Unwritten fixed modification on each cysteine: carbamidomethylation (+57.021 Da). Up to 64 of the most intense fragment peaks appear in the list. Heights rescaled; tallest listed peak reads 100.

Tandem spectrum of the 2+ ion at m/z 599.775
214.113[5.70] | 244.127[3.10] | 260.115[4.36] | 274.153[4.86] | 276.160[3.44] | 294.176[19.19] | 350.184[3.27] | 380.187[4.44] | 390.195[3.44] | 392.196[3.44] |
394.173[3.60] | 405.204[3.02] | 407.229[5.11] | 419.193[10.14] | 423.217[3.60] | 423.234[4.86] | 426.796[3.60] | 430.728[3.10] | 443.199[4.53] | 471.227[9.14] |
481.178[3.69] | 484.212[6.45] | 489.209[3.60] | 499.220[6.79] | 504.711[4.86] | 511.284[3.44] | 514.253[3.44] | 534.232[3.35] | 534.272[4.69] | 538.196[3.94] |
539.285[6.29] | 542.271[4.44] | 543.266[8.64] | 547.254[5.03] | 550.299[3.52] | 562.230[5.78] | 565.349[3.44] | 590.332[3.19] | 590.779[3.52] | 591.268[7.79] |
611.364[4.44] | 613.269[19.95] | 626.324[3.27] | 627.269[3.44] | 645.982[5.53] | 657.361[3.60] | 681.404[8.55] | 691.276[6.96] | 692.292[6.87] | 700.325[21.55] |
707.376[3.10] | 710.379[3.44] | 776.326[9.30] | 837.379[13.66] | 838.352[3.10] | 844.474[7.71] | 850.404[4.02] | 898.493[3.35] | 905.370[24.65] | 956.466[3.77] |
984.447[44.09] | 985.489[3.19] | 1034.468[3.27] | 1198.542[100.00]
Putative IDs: {"DVFHNYEFK": 0.99}
Mods: none; Elemental formula: C57H75N13O16; Theoretical neutral mass: 1197.5455 Da; Intensity explained: 60%; Precursor neutral mass: 1197.535 Da
Fragment ions:
y2 294.176
y3-H2O 405.204
y6^2 419.193
y3 423.217
a4 471.227
y7-NH3^2 484.212
b4 499.220
y8^2 542.271
parent-H2O^2 590.779
parent-NH3^2 591.268
b5 613.269
y5 700.325
b6 776.326
y6 837.379
b7 905.370
y7 984.447
parent 1198.542

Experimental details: Digest: trypsin.